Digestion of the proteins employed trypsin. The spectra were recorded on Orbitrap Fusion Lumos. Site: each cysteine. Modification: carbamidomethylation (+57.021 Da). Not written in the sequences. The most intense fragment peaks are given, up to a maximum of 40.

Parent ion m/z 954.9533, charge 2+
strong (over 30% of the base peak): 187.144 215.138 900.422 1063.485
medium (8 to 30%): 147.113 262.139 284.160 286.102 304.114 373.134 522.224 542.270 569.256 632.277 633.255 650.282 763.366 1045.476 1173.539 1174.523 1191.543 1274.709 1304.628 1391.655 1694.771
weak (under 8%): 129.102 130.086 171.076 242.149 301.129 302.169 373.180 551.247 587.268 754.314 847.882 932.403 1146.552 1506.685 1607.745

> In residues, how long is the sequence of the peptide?
It has 16 residues.

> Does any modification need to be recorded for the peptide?
No, nothing to report.

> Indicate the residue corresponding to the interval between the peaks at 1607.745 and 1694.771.
That is a gap of 87.026, so it matches serine (S) (residue mass 87.032).

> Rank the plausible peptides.
TLSTDSIQYHLQMEDK
Certainty: firm, 99%

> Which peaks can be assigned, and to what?
147.11 = y1, 262.14 = y2, 522.22 = y4, 650.28 = y5, 763.37 = y6, 900.42 = y7, 1063.49 = y8, 1191.54 = y9, 1304.63 = y10, 1391.66 = y11, 1506.69 = y12, 1607.75 = y13, 1694.77 = y14, 847.88 = y14²⁺, 215.14 = b2, 302.17 = b3, 1146.55 = b10, 129.10 = y1-H2O, 130.09 = y1-NH3, 632.28 = y5-H2O, 633.26 = y5-NH3, 1045.48 = y8-H2O, 1173.54 = y9-H2O, 1174.52 = y9-NH3, 284.16 = b3-H2O, 587.27 = b6-H2O, 187.14 = a2, 242.15 = int IQ, 286.10 = int STD-H2O, 301.13 = int YH, 304.11 = int STD, 542.27 = int IQYH

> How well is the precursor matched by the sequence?
-0.8 ppm, based on a calculated m/z of 954.9540.

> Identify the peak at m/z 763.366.
The m/z 763.366 peak is y6, meaning the last 6 residues (LQMEDK), charge 1+.